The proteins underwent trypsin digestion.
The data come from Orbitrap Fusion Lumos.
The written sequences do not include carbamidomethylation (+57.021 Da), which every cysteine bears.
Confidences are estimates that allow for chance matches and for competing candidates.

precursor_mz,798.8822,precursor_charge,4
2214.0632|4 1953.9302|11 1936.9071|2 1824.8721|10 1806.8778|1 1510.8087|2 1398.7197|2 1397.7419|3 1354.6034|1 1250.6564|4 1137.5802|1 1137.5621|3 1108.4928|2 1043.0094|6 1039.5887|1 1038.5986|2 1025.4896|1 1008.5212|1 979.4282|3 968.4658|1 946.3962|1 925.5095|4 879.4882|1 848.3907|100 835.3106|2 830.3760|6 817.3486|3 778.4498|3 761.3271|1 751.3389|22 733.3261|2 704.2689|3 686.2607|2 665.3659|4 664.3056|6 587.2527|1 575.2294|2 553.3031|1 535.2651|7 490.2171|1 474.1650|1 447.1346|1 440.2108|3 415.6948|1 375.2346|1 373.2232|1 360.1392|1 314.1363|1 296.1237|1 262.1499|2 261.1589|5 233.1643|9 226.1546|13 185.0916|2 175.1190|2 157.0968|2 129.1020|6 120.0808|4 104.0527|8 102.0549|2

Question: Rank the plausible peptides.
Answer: IFPKPNLDITEEIKEDSDEMPSECISR
Estimated confidence: 99%

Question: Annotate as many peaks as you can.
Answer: 175.1190 = y(1); 262.1499 = y(2); 375.2346 = y(3); 535.2651 = y(4); 664.3056 = y(5); 751.3389 = y(6); 848.3907 = y(7); 979.4282 = y(8); 490.2171 = y(8)^2; 261.1589 = b(2); 925.5095 = b(8); 1038.5986 = b(9); 1397.7419 = b(12); 1510.8087 = b(13); 1043.0094 = b(18)^2; 2214.0632 = b(19); 733.3261 = y(6)-H2O; 830.3760 = y(7)-H2O; 415.6948 = y(7)-H2O^2; 704.2689 = y(12)-H2O^2; 233.1643 = a(2); 157.0968 = internal-PS-CO; 185.0916 = internal-PS; 226.1546 = internal-PK; 296.1237 = internal-PSE-H2O; 314.1363 = internal-PSE; 360.1392 = internal-TEE; 373.2232 = internal-FPK; 440.2108 = internal-PNLD; 447.1346 = internal-EDSD; 474.1650 = internal-PSEC; 102.0549 = immonium E; 104.0527 = immonium M; 120.0808 = immonium F

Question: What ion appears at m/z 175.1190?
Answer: At m/z 175.1190: y(1), corresponding to the last residue (R), charge 1+.